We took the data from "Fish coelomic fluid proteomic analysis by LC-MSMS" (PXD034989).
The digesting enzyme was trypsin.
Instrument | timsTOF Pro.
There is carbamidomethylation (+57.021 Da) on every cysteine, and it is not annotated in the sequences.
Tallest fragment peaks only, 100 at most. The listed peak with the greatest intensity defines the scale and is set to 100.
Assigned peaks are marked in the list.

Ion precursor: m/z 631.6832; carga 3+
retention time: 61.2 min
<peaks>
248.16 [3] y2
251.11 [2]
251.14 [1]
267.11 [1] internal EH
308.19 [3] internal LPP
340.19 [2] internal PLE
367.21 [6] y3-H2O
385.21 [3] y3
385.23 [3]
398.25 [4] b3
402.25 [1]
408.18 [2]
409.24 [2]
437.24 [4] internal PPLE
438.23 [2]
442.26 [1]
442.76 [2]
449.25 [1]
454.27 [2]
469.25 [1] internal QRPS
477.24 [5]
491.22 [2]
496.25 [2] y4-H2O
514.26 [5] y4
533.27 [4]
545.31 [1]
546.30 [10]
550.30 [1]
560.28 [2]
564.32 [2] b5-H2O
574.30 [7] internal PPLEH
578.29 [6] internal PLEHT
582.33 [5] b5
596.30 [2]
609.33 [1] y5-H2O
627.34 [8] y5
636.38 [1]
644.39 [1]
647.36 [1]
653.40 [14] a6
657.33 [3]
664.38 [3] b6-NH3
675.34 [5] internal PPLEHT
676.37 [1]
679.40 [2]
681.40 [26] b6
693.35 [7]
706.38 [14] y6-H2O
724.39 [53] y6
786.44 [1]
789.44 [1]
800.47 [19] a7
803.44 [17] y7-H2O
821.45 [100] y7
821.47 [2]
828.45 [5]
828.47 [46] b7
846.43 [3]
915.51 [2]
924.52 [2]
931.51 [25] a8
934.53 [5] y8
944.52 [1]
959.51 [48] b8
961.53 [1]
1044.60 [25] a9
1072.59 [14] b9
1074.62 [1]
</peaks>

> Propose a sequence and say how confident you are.
#1 IQRPSVFMLPPLEHTK (prob. 99%)